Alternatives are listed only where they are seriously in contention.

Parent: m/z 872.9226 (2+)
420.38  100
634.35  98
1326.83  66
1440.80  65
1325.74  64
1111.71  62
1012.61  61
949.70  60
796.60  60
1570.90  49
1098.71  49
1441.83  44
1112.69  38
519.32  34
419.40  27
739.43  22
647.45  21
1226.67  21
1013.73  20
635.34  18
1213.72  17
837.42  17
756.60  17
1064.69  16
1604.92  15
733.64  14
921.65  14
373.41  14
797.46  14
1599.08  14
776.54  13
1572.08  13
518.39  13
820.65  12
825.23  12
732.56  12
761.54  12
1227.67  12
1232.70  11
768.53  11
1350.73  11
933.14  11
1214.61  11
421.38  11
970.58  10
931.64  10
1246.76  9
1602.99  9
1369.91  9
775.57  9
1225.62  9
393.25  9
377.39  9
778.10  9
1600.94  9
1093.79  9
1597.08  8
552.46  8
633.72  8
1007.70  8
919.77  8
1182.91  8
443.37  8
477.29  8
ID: [+304.2054]-DVDVSEGPQHSDR
Est. probability: 0.99
Alternatives: nothing close
Molecular formula: C64[13C]7H113N22[15N]O28 | Theoretical neutral mass: 1743.8331 Da | Precursor error: -1.4 ppm | Explained intensity: 63% | Bonds covered: 9 of 12 | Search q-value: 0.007 | Measured neutral mass: 1743.831 Da | Order not shown by the fragments: P8-H10, S11-D12
Matched peaks:
377.39: y3
739.43: y6
796.60: y7
1012.61: y9
1111.71: y10
1226.67: y11
1325.74: y12
420.38: b1
519.32: b2
634.35: b3
733.64: b4
820.65: b5
949.70: b6
1570.90: b12
931.64: b6-H2O
1213.72: b9-H2O
1350.73: b10-H2O
921.65: a6
421.38: b1 13C
635.34: b3 13C
797.46: y7 13C
1013.73: y9 13C
1112.69: y10 13C
1214.61: b9-H2O 13C
1227.67: y11 13C
1326.83: y12 13C
1572.08: b12 13C

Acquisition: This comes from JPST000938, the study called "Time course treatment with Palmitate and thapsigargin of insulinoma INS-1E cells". Taxon: Rattus rattus. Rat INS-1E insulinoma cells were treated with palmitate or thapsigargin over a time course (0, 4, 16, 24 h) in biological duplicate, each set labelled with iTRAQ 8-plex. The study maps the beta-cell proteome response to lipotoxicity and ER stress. Experimental condition: material: INS-1E insulinoma cells; strain: INS-1E. The protease here was trypsin. Which instrument and fragmentation? LTQ Orbitrap Velos and CID. Fragment masses are of low resolution, good to about 0.5 m/z.